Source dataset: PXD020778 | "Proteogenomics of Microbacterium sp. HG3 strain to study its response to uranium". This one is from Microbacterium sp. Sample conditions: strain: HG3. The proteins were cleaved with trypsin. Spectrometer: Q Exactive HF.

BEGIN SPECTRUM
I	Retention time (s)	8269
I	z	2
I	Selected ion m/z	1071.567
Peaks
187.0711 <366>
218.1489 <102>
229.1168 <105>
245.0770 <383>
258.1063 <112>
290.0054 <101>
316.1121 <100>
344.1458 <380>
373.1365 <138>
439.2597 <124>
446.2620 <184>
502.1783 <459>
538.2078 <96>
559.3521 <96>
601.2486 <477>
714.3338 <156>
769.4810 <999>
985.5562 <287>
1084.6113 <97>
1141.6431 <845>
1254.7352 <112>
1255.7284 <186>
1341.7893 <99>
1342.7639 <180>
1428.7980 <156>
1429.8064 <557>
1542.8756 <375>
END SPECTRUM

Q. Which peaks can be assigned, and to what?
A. y2 +AK at 218.1489, y4 +DL at 446.2620, y5 +L at 559.3521, y7 +PL at 769.4810, y9 +TD at 985.5562, y10 +V at 1084.6113, y11 +G at 1141.6431, y12 +L at 1254.7352, y14 +SS at 1428.7980, b2 +DA at 187.0711, b3 +A at 258.1063, b4 +D at 373.1365, b5 +E at 502.1783, b6 +V at 601.2486, b7 +L at 714.3338, internal EV at 229.1168, internal DE at 245.0770, internal ADE at 316.1121, internal DEV at 344.1458

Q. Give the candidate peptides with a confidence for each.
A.
- DAADEVLSSLGVTDPLLDLAK, probability 99%

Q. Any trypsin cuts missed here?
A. Missed sites: 0.

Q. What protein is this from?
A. Citrate synthase (PWF71_11025, A0AAJ5V9N1, Microbacterium maritypicum), residues 325 to 345.

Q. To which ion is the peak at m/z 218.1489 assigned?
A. m/z 218.1489 represents y2, namely the last 2 residues (AK), charge 1+.

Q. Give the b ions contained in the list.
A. b2, b3, b4, b5, b6 and b7.